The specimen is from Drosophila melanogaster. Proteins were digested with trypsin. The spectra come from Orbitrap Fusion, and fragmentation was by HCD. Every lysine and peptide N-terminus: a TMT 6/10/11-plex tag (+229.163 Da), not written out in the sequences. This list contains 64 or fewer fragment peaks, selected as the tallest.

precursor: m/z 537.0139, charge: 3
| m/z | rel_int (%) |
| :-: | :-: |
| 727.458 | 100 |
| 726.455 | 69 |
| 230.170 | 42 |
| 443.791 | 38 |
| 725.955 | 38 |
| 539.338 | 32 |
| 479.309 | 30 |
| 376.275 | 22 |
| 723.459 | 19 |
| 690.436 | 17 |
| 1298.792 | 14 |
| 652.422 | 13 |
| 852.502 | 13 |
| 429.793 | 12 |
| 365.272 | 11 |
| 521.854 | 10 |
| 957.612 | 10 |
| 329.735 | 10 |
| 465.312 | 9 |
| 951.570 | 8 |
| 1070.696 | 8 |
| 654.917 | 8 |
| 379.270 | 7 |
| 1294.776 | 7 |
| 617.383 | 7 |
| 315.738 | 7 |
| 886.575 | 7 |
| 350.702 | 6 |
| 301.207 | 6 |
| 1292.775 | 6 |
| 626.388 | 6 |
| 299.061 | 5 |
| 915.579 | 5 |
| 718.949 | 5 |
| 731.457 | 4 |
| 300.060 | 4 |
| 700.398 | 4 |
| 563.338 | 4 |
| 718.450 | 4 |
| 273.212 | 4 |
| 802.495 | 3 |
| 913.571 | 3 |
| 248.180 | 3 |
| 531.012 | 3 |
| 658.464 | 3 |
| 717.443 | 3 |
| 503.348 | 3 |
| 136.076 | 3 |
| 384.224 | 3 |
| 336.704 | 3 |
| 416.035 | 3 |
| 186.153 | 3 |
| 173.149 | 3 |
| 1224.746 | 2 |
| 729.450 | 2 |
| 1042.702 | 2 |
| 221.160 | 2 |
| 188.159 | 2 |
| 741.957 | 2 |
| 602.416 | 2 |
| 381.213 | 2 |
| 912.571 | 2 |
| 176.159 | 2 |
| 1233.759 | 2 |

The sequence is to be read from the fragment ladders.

In neutral form, the 3+ precursor at m/z 537.0139 has a mass of 1608.020 Da.

y ions, from the C-terminus, starting at water plus a proton (19.018):
y1 376.275: +357.257 = K(+229.16)
y2 539.338: +163.063 = Y
y3 652.422: +113.084 = L/I
y4 723.459: +71.037 = A
y5 852.502: +129.043 = E
y6 951.570: +99.068 = V
Spacing between the final y ion and MH+: 657.46 = maybe A + K(+229.16), after taking off the terminal +229.16; order not shown

Beginning at a proton (1.007), read the b ions from the N-terminus:
b1 301.207: +300.200 = A with the terminal +229.16
b2 658.464: +357.257 = K(+229.16)
b4 886.575: +228.111 = maybe D + L/I, or E + V, or M + P; order not shown
b5 957.612: +71.037 = A
b6 1070.696: +113.084 = L/I
b7 1233.759: +163.063 = Y
Spacing between the final b ion and MH+ minus water: 357.26 = K(+229.16)

The match is the peptide AKVEAIYK. Its calculated mass is 1608.022 Da. The masses do not tell L from I, so that choice is not read from the ladders.

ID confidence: very high, 99%
Annotation: 376.275 [y1], 539.338 [y2], 652.422 [y3], 723.459 [y4], 852.502 [y5], 951.570 [y6], 654.917 [y7^2], 301.207 [b1], 658.464 [b2], 329.735 [b2^2], 379.270 [b3^2], 886.575 [b4], 443.791 [b4^2], 957.612 [b5], 479.309 [b5^2], 1070.696 [b6], 1233.759 [b7], 617.383 [b7^2], 273.212 [a1], 1042.702 [a6], 531.012 [precursor-18^3], 136.076 [immonium Y], 230.170 [cleaved tag]